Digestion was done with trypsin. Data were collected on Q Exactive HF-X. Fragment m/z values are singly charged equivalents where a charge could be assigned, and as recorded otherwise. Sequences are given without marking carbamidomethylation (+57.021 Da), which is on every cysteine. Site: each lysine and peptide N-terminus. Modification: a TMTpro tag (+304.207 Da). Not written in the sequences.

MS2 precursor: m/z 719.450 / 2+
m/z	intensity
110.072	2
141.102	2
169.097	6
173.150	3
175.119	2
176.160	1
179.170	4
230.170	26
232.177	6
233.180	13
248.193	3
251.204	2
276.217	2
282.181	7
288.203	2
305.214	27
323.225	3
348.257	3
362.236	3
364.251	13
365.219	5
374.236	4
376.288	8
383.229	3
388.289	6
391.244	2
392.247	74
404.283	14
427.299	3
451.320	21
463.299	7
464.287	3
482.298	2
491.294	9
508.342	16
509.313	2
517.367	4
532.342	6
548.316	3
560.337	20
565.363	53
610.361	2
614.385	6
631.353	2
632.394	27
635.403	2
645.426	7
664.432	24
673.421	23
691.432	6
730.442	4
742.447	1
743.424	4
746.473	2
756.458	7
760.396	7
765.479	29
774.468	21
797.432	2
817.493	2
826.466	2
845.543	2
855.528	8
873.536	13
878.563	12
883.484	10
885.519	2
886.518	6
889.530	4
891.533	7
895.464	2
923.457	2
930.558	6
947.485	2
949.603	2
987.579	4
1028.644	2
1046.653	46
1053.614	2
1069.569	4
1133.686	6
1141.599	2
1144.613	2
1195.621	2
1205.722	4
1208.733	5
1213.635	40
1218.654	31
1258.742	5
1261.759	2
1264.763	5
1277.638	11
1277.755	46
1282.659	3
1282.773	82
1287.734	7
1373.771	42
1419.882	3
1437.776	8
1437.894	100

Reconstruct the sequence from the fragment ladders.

In neutral form, the 2+ precursor at m/z 719.450 has a mass of 1436.885 Da.

y ions, from the C-terminus, starting at water plus a proton (19.018):
y1 451.320: +432.302 = K(+304.21)
y2 508.342: +57.022 = G
y3 565.363: +57.021 = G
y4 664.432: +99.069 = V
y5 765.479: +101.047 = T
y6 878.563: +113.084 = L/I
y7 949.603: +71.040 = A
y8 1046.653: +97.050 = P
MH+ exceeds the last y ion by 391.24, corresponding to S with the terminal +304.21

Start at 1.007 (a proton) and follow the b series from the N-terminus:
b1 392.247: +391.240 = S with the terminal +304.21
b3 560.337: +168.090 = possibly A + P (order not shown)
b4 673.421: +113.084 = L/I
b5 774.468: +101.047 = T
b6 873.536: +99.068 = V
b7 930.558: +57.022 = G
b8 987.579: +57.021 = G
MH+ less water exceeds the last b ion by 432.30, corresponding to K(+304.21)

The match is the peptide SPALTVGGK. Its calculated mass is 1436.885 Da. The masses do not tell L from I, so that choice is not read from the ladders.

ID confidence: 99%
Peak identities: y1 (451.32), y2 (508.34), y3 (565.36), y4 (664.43), y5 (765.48), y6 (878.56), y7 (949.60), y8 (1046.65), b1 (392.25), b3 (560.34), b4 (673.42), b5 (774.47), b6 (873.54), b7 (930.56), b8 (987.58), y5-H2O++ (374.24), y8-H2O (1028.64), b5-H2O (756.46), b6-H2O (855.53), a1 (364.25), a3 (532.34), a4 (645.43), a5 (746.47), a6 (845.54), p (1437.89), internal PAL (282.18), internal PALT (383.23), internal PALTV (482.30), whole tag (305.21)